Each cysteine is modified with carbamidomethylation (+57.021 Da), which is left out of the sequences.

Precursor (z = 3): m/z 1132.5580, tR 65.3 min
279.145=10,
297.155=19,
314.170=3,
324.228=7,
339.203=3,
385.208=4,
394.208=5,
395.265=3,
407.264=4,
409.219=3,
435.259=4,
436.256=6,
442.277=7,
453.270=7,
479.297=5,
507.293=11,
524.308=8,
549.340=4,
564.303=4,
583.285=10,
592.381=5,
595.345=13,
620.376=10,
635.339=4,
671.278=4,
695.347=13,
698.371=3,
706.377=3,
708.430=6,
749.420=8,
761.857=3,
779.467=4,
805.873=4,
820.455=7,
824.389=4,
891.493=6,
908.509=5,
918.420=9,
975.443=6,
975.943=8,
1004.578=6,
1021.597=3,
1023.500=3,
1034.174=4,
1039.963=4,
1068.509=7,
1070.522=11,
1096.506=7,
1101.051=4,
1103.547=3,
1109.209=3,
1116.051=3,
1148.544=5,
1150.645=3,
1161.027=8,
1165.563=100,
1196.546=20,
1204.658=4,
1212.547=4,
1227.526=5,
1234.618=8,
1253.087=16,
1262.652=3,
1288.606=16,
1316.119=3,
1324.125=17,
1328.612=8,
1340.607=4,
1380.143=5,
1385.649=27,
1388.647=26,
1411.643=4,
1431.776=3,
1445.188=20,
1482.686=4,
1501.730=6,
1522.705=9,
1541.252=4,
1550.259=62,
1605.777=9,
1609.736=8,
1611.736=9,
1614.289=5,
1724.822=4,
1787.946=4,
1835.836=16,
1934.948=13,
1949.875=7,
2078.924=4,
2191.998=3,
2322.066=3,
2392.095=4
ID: APQPIIEAAIAELENPESHGYPPFEGTQSFR
Posterior probability: 0.99
Formula: C153H227N39O49 | Theoretical neutral mass: 3394.6470 Da | Matched intensity: 79% | Bond coverage: 22 of 30 | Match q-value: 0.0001 | Stretches of unproven order: A1-P2, P16-E17, G20-Y21, P23-F24, G26-Q28, S29-R31
Labelled peaks: 279.145 [b3-H2O], 297.155 [b3], 314.170 [IEA internal], 324.228 [PII internal], 339.203 [QPI internal], 385.208 [IEAA internal], 394.208 [b4], 409.219 [y3], 436.256 [PQPI internal], 453.270 [PIIE internal], 479.297 [a5], 507.293 [b5], 524.308 [PIIEA internal], 549.340 [PQPII internal], 583.285 [y10²⁺], 592.381 [a6], 595.345 [PIIEAA internal], 620.376 [b6], 671.278 [PESHGY internal], 695.347 [y6], 749.420 [b7], 761.857 [y13²⁺], 820.455 [b8], 824.389 [y7], 891.493 [b9], 918.420 [y16²⁺], 975.443 [y17²⁺], 975.943 [y17²⁺ iso1], 1004.578 [b10], 1039.963 [y18²⁺], 1068.509 [y9], 1096.506 [y19²⁺], 1116.051 [b21²⁺], 1148.544 [y10-NH3], 1161.027 [y20²⁺], 1165.563 [y10], 1196.546 [y21²⁺], 1204.658 [b12], 1253.087 [y22²⁺], 1288.606 [y23²⁺], 1324.125 [y24²⁺], 1380.143 [y25-NH3²⁺], 1385.649 [y12], 1388.647 [y25²⁺], 1445.188 [y26²⁺], 1501.730 [y27²⁺], 1522.705 [y13], 1541.252 [y28-H2O²⁺], 1550.259 [y28²⁺], 1605.777 [y29-NH3²⁺], 1609.736 [y14], 1614.289 [y29²⁺], 1835.836 [y16], 1949.875 [y17], 2078.924 [y18], 2191.998 [y19], 2392.095 [y21]

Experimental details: In terms of species, the sample is from Synechocystis sp. PCC 6803 substr. GT-I. Recorded for this sample: strain: PCC 6803 substrain GT-I; material: cells; medium: BG-11; setting: turbidostat photobioreactor, artificial day-night light regime, 7% CO2. The sample was digested using trypsin. Recorded with HCD fragmentation (instrument: Q Exactive HF).